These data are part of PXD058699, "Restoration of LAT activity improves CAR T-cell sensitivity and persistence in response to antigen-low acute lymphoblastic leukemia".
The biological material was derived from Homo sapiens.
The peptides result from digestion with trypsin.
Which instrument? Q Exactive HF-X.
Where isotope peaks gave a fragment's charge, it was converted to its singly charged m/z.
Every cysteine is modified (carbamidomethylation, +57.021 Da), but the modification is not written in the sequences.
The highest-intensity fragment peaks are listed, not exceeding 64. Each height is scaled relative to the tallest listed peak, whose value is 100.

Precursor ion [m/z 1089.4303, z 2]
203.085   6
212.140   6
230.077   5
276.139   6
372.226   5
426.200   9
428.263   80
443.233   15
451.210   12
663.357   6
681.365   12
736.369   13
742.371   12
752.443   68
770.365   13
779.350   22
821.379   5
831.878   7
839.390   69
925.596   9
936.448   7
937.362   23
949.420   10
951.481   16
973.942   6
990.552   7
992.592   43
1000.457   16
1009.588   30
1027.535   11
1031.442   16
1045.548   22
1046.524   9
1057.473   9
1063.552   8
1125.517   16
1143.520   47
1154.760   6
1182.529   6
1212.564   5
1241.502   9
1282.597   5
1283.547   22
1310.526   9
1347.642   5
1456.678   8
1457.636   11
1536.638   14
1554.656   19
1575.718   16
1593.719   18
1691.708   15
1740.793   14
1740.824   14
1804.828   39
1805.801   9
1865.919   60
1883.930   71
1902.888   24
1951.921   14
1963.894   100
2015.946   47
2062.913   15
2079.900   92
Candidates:
- AMVSPFHS[+79.9663]PPST[+79.9663]PSS[+79.9663]PGVR [50%]
- AMVSPFHS[+79.9663]PPS[+79.9663]TPSS[+79.9663]PGVR [35%]
The peaks do not settle the modification site.
Species: Homo sapiens; Observed mass: 2176.846 Da
Annotation, assuming the first: 428.263 is y4, 839.390 is b8-H3PO4, 1143.520 is y11-H3PO4, 937.362 is b8, 779.350 is y7, 1691.708 is y15-H3PO4, 770.365 is b7, 681.365 is y7-H3PO4, 742.371 is a7, 949.420 is y9-H3PO4, 1310.526 is y12-H3PO4, 1241.502 is y11, 936.448 is b9-H3PO4, 203.085 is b2